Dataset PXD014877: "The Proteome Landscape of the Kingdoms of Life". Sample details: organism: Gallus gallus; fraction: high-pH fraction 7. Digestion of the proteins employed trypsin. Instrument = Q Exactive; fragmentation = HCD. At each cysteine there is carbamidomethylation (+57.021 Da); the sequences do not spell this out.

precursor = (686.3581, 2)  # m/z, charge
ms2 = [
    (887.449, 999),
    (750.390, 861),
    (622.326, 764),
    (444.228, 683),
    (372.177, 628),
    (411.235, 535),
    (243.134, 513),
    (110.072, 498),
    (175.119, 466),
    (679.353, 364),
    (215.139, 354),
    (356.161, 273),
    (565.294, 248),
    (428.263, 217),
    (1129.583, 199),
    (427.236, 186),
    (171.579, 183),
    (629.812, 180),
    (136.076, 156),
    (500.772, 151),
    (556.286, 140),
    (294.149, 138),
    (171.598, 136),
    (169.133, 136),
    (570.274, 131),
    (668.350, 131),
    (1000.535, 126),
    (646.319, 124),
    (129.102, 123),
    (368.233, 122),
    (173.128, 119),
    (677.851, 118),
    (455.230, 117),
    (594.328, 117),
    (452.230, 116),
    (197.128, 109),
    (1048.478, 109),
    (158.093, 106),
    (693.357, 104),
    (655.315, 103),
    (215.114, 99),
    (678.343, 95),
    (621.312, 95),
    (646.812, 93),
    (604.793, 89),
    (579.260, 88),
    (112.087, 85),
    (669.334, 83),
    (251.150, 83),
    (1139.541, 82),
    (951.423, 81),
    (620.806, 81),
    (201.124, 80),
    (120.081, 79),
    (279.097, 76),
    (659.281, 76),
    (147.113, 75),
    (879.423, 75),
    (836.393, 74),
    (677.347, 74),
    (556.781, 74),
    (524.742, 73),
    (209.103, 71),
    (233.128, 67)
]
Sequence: LEEIHANLYNR
Conf.: 0.90
Chemical formula: C60H94N18O19; Monoisotopic mass: 1370.6943 Da; Explained intensity: 66%; Cleavages seen: 8 of 10; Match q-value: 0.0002; Cleavage: one end was not made by the enzyme
Fragment ions: 175.119 -> y1; 452.230 -> y3; 679.353 -> y5; 750.390 -> y6; 887.449 -> y7; 444.228 -> y7^2; 1000.535 -> y8; 500.772 -> y8^2; 1129.583 -> y9; 565.294 -> y9^2; 629.812 -> y10^2; 243.134 -> b2; 372.177 -> b3; 622.326 -> b5; 693.357 -> b6; 158.093 -> y1-17; 556.286 -> y9-18^2; 556.781 -> y9-17^2; 620.806 -> y10-18^2; 215.139 -> a2; 594.328 -> a5; 677.347 -> precursor-18^2; 209.103 -> internal-HA; 251.150 -> internal-IH; 110.072 -> imm H; 112.087 -> imm R-17; 136.076 -> imm Y; 621.312 -> y10-18^2 M+1; 677.851 -> precursor-18^2 M+1